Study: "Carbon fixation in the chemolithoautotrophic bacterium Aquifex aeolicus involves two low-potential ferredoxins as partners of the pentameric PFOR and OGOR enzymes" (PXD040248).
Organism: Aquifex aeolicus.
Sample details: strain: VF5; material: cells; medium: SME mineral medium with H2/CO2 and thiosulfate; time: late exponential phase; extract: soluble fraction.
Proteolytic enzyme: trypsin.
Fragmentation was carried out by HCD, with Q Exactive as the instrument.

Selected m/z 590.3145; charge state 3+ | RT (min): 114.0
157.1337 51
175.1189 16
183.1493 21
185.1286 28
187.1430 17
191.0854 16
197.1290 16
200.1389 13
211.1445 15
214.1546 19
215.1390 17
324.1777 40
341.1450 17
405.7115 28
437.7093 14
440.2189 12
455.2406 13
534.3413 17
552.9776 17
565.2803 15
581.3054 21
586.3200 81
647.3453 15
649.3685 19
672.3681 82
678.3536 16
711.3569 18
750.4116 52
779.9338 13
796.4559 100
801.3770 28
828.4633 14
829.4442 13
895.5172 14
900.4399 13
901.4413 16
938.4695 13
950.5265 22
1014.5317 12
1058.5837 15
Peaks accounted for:
586.3200 → y5
796.4559 → y7 +PL
895.5172 → y8 +V
1058.5837 → y9 +Y
711.3569 → b6
437.7093 → b7++ +Y
191.0854 → a2
341.1450 → internal-PEN
Candidate: M(+15.99)AIELHYVPLPENVK
Probability: 90%
Modifications: oxidation on M1; Elemental formula: C81H129N19O23S; Calculated mass: 1767.9229 Da; Error: -0.7 ppm; Intensity explained: 28%; Backbone bonds with an ion: 4 of 14; Protein: Phosphate-binding protein (pstS, O67815); Protein positions: 310-324; Organism: Aquifex aeolicus; Order taken from the database: M1-H6, P9-L10, P11-K15
Likely also present: LPSKPPAQSITDIVFR, charge 3, m/z 590.34; its peaks: y1 175.1189, b2 211.1445, y4 534.3413, y5 649.3685, y6 750.4116, y8 950.5265